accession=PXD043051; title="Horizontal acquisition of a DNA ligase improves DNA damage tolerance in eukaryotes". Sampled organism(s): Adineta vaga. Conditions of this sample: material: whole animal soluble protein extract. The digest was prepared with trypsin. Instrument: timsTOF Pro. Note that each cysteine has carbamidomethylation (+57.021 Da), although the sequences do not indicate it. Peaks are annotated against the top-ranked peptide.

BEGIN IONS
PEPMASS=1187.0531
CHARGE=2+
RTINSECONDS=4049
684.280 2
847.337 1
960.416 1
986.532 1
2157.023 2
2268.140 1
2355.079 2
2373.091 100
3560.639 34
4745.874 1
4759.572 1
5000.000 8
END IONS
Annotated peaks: b6 684.280, b7 847.337, b8 960.416, y19 2157.023
Likeliest peptide: TDGCHIYLSSVSLDTEFITSK
How sure: toss-up, 60%
Other possibilities: none close
Measured neutral mass: 2372.092 Da